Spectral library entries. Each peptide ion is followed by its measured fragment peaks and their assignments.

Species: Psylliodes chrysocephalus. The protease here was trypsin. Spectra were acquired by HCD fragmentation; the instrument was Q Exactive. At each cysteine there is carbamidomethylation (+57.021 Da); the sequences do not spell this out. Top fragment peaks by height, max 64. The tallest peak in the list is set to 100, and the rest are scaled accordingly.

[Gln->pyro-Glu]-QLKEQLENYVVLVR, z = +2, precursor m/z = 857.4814
[
120.081;14,
129.102;100,
136.076;36 (Imm-Y),
175.119;50 (y_1),
185.165;8 (int. VL-28),
186.123;29,
195.088;30,
197.129;11 (a_2),
213.160;9 (int. VL),
214.119;12,
242.150;8 (int. QL),
244.093;10 (int. EN),
249.159;8,
265.118;8,
274.187;24 (y_2),
283.129;13,
306.103;9,
353.221;15 (b_3),
358.151;16,
373.257;7,
387.271;48 (y_3),
454.268;8 (a_4),
464.250;44 (b_4-18),
482.261;54 (b_4),
486.340;34 (y_4),
499.294;10,
585.409;25 (y_5),
592.313;9 (b_5-18),
593.300;9,
601.369;10,
609.338;9,
610.324;28 (b_5),
680.319;12,
695.411;11 (a_6),
723.407;15 (b_6),
745.424;36 (y_12^2),
748.477;21 (y_6),
787.468;9,
795.440;22,
837.388;13,
845.328;11,
848.475;20 (p-18^2),
848.970;42 (p-17^2),
852.442;11 (b_7),
862.516;48 (y_7),
902.494;13,
908.518;13,
958.438;8,
980.494;19,
991.557;78 (y_8),
1001.558;8,
1022.582;8,
1104.641;70 (y_9),
1215.693;12,
1232.699;48 (y_10),
1251.656;13,
1252.653;13,
1327.696;8 (b_11),
1344.738;8,
1361.742;42 (y_11),
1371.751;7,
1372.740;11,
1464.761;9,
1465.766;11
]
P(correct): 99%

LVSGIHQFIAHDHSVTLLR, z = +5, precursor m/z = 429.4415
[
159.113;16,
173.129;22,
175.071;12,
175.119;38 (y_1),
185.165;95 (a_2),
187.144;9,
199.181;48,
201.124;14,
203.139;47,
204.134;33,
213.160;23 (b_2),
215.139;10,
227.175;54,
244.130;16 (int. VSG),
253.093;14,
271.176;11 (y_2-17),
272.124;25,
288.203;45 (y_2),
317.216;11,
321.673;12,
340.258;12,
345.224;27,
378.213;13,
395.197;10,
401.288;36 (y_3),
413.249;12 (y_7^2),
467.905;10,
474.266;51,
483.760;11,
502.336;100 (y_4),
523.259;10,
539.293;23 (y_9^2),
544.351;22,
553.773;10,
558.634;34 (y_14^3),
574.811;26 (y_10^2),
575.313;26 (y_10^2 M+1),
587.351;92,
601.401;15 (y_5),
608.308;14,
615.330;14 (y_16^3),
622.300;25,
630.267;14,
631.376;13,
638.340;10,
638.673;16,
644.346;36 (y_17^3),
644.680;47 (y_17^3 M+1),
656.816;21,
657.316;27,
657.428;18,
665.816;20,
670.329;22,
688.433;24 (y_6),
704.891;14 (y_12^2),
705.389;15 (y_12^2 M+1),
725.376;13,
726.360;11,
760.408;17 (y_13-17^2),
768.912;10 (y_13^2),
769.416;12 (y_13^2 M+1),
825.500;15 (y_7),
854.445;9,
940.513;10 (y_8)
]
P(correct): 99%

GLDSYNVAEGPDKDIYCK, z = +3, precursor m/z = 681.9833
[
143.118;100 (a_2),
147.113;7 (y_1),
171.113;35 (b_2),
175.119;10,
186.123;15 (int. NV-28),
199.108;4,
201.124;5 (int. LD-28),
203.066;6 (int. DS),
214.119;5 (int. NV),
223.108;4,
229.117;4 (int. LD),
246.127;4,
246.155;5,
275.101;4,
278.114;11 (int. YN),
286.139;13 (b_3),
307.143;21 (y_2),
348.119;7,
359.242;6,
365.146;5 (int. SYN),
373.171;4 (b_4),
390.130;4,
407.761;5,
436.277;4,
458.308;8,
470.206;12 (y_3),
480.172;11 (int. DSYN),
486.795;16,
530.184;4,
544.309;4,
548.267;10,
548.761;4,
579.234;7,
583.289;8 (y_4),
587.351;18,
612.781;6 (y_10^2),
647.648;10,
648.302;20 (y_11^2),
672.353;8,
686.420;27,
697.835;11 (y_12^2),
698.328;12,
715.350;5,
754.856;22 (y_13^2),
775.366;6,
789.379;5,
813.475;9,
814.498;8,
826.407;6 (y_6),
836.387;17 (y_14^2),
857.921;7,
871.546;8,
879.905;23 (y_15^2),
884.514;5,
922.435;8,
928.412;9 (y_16-18^2),
937.419;41 (y_16^2),
1038.496;8 (y_8),
1047.567;4,
1095.514;22 (y_9),
1206.536;4 (y_10-18),
1224.555;10 (y_10),
1295.594;23 (y_11),
1394.662;4 (y_12)
]
P(correct): 99%